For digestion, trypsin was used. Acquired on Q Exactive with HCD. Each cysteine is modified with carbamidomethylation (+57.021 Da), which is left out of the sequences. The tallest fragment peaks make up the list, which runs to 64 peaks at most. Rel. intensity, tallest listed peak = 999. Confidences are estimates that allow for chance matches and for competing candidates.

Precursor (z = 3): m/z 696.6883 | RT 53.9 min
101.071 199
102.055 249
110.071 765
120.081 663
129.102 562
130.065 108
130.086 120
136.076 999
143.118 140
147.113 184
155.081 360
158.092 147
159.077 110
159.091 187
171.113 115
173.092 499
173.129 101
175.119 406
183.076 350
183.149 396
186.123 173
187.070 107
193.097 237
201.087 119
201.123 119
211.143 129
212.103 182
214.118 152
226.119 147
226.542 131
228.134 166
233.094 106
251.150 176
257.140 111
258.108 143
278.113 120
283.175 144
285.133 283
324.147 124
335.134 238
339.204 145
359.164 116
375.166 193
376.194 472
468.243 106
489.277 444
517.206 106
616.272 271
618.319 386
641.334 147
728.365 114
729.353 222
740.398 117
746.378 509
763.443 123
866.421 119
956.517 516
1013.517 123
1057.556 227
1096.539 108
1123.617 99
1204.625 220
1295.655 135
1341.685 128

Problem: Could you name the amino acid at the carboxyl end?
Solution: R (arginine).

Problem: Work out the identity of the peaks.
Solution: y1 +R 175.119, y4 +GGS 376.194, y5 +L 489.277, y6 +E 618.319, y7 +Q 746.378, y9 +PI 956.517, y10 +T 1057.556, y11 +F 1204.625, y12 +H 1341.685, b2 +EA 201.087, b3 +G 258.108, y1-NH3 158.092, y4-NH3 359.164, y7-H2O 728.365, b2-H2O 183.076, b5-H2O 517.206, b6-H2O 616.272, b7-H2O 729.353, b8-H2O 866.421, a1 102.055, a2 173.092, internal LG-CO 143.118, internal LG 171.113, internal PI-CO 183.149, internal NV-CO 186.123, internal PI 211.143, internal NV 214.118, internal LGG 228.134, internal IH 251.150, internal HF-CO 257.140, internal YN 278.113, internal HF 285.133, internal GYN 335.134, internal PIQ 339.204, internal PIQE 468.243, imm. Q 101.071, imm. H 110.071, imm. F 120.081, imm. Y 136.076

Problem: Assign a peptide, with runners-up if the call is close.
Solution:
- EAGYNVIHFTPIQELGGSR 99%